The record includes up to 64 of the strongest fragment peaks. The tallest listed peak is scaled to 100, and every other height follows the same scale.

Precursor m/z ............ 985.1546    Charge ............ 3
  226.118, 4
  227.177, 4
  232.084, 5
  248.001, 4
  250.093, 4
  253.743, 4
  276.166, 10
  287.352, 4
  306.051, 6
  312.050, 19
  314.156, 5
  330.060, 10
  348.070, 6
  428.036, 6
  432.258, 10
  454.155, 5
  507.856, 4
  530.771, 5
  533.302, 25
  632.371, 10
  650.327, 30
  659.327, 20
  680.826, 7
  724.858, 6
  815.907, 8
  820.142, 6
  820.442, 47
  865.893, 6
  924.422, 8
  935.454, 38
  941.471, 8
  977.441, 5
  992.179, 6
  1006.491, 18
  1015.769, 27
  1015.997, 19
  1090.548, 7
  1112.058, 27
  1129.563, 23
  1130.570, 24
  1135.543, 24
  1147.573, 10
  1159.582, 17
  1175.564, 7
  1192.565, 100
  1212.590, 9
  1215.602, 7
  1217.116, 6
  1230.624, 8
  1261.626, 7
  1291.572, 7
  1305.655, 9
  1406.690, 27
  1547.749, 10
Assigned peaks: 276.17 (y2 +TR), 432.26 (y4 +GV), 533.30 (y5 +T), 632.37 (y6 +V), 820.44 (y8 +GM), 935.45 (y9 +D), 1006.49 (y10 +A), 1135.54 (y11 +E), 1192.57 (y12 +G), 1305.66 (y13 +L), 1406.69 (y14 +T), 227.18 (b2 +LI), 941.47 (b8), 1159.58 (b10 +FA), 1230.62 (b11 +A), 659.33 (b12^2 +S), 724.86 (b13^2 +M), 1547.75 (b14 +V), 1261.63 (b24^2), 1212.59 (b11-18), 650.33 (b12-18^2), 815.91 (b15-18^2)
Potential peptides:
* LINQDRNSFAASMVTLGEADGMVTGVTR (prob. 0.99)
Molecular formula: C123H205N37O43S2; Mass error: -0.5 ppm; Intensity explained: 60%; Backbone bonds with an ion: 17 of 27; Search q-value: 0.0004

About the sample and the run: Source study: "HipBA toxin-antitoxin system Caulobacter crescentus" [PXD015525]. Source species: Caulobacter vibrioides NA1000. Sample details: strain: NA1000; material: cells; genotype: wild type; time: exponential phase; medium: PYE; extract: SCX fraction, IMAC phosphopeptide enrichment. The proteins had been digested by trypsin. Note that the data were acquired on Q Exactive with HCD fragmentation.